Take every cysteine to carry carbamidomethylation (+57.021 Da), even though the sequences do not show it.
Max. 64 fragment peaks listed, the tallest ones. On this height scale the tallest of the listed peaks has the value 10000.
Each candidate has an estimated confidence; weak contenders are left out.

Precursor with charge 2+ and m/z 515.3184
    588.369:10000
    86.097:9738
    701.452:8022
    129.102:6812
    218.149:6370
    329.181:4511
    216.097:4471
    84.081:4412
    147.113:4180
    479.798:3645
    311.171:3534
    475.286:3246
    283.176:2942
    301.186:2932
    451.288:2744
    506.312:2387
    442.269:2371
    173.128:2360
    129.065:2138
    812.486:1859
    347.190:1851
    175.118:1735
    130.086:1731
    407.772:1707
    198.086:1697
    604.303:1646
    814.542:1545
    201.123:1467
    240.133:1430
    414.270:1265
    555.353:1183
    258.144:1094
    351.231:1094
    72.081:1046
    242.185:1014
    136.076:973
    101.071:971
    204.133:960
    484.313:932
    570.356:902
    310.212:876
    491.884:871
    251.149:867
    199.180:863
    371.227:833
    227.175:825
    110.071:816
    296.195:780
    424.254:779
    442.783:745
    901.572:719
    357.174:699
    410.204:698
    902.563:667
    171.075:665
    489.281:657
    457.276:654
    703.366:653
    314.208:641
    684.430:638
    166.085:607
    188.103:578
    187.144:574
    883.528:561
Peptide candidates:
1. AGSLILKEAK, secure, 99%
Mods: none; Molecular formula: C46H84N12O14; Bond coverage: 9 of 9; Protein's organism: Bacillus atrophaeus; Neutral mass: 1028.622 Da; Residues the ladder does not order: none
Ions assigned:
84.081 → imm. K-NH3
86.097 → imm. L/I
101.071 → a2
129.065 → b2
129.102 → y1-H2O
130.086 → y1-NH3
147.113 → y1
188.103 → a3
198.086 → b3-H2O
199.180 → internal LI-CO
201.123 → y2-NH3
216.097 → b3
218.149 → y2
227.175 → internal LI
240.133 → internal KE-H2O
242.185 → internal LK
258.144 → internal KE
296.195 → internal SLI-H2O
301.186 → a4
311.171 → b4-H2O
314.208 → internal SLI
329.181 → b4
347.190 → y3
351.231 → y6 2+
371.227 → internal LKE
407.772 → y7 2+
414.270 → a5
424.254 → b5-H2O
442.269 → b5
451.288 → y8 2+
457.276 → y4-H2O
475.286 → y4
479.798 → y9 2+
484.313 → internal ILKE
506.312 → prec-H2O 2+
555.353 → b6
570.356 → y5-H2O
588.369 → y5
684.430 → y6-NH3
701.452 → y6
812.486 → b8
814.542 → y7
883.528 → b9
901.572 → y8

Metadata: Sample organism: Bacillus atrophaeus ATCC 9372. Sample conditions: strain: ATCC 9372; material: spores; extract: SDS-PAGE single band, trypsin digest. enzyme=trypsin. The data come from Q Exactive HF.